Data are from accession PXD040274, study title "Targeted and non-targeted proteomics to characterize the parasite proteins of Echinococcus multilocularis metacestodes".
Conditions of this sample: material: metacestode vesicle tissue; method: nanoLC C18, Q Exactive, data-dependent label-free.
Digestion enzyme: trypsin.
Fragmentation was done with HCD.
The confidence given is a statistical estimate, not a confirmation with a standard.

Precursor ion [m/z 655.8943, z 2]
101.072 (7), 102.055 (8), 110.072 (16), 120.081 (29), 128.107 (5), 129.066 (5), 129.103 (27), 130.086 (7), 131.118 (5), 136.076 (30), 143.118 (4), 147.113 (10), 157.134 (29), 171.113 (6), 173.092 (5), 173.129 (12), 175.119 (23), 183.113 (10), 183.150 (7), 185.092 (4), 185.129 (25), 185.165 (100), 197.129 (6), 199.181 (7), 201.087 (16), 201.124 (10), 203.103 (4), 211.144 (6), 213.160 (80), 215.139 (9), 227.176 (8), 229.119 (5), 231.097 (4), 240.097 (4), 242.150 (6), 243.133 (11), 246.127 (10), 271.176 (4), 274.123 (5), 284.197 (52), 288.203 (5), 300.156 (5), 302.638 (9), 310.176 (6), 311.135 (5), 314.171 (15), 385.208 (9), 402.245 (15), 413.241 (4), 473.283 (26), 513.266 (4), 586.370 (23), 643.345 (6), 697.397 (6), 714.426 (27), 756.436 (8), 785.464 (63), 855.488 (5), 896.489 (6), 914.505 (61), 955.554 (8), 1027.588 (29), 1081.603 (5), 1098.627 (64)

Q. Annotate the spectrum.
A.
101.07  immonium Q
102.06  immonium E
157.13  internal-IA-CO
173.09  internal-EA-CO
175.12  y1
185.13  internal-IA
185.17  a2
201.09  internal-EA
213.16  b2
215.14  internal-LE-CO
242.15  internal-QL
243.13  internal-LE
271.18  y2-NH3
284.20  b3
288.20  y2
314.17  internal-ALE
385.21  internal-ALEA
402.25  y3
473.28  y4
586.37  y5
697.40  y6-NH3
714.43  y6
785.46  y7
896.49  y8-H2O
914.51  y8
1027.59  y9
1081.60  y10-NH3
1098.63  y10

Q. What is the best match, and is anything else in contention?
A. VIALEAQLANLR
Match confidence: 0.99

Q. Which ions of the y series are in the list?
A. y1, y2, y3, y4, y5, y6, y7, y8, y9 and y10.